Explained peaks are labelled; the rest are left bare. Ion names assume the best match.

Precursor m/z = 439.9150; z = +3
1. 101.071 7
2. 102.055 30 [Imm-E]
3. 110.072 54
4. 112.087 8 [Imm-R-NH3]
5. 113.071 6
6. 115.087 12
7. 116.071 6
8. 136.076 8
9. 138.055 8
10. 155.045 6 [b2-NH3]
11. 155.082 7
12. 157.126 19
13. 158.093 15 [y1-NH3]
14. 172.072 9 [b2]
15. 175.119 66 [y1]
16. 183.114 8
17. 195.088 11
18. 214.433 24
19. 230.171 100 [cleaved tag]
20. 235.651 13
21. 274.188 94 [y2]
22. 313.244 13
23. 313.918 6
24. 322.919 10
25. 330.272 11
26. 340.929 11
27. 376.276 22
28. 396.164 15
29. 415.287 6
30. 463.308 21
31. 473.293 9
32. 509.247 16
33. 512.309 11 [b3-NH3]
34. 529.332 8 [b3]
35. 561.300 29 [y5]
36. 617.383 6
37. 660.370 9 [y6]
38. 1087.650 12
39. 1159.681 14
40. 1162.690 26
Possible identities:
* NGK[+229.1629]EVATDVR | secure, 99%
PTMs: a TMT 6/10/11-plex tag on K3 | Chemical formula: C52[13C]4H97N16[15N]O19 | Calculated monoisotopic mass: 1316.7251 Da | Mass error: -1.5 ppm | Explained intensity: 50% | Backbone bonds with an ion: 6 of 9 | Protein: Cold shock domain-containing protein E1 (CSDE1, O75534) | Residues: 237-246 | Organism: Homo sapiens | Order not fixed by the main ion series: N1-G2, A6-D8

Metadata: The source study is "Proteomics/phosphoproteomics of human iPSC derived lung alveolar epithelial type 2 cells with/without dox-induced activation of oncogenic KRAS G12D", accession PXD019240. Taxonomy: Homo sapiens. Conditions of this sample: strain: iPSC line with NKX2-1 GFP and SFTPC tdTomato reporters; material: iPSC-derived alveolar epithelial type 2 cells; genotype: doxycycline-inducible KRAS G12D in AAVS1; extract: whole proteome; tmt mix: doxycycline vs vehicle. Digest: trypsin. Note that the instrument was Q Exactive HF-X. These are deconvoluted peaks, so an ion of higher charge, the precursor included, can appear at its 1+ m/z.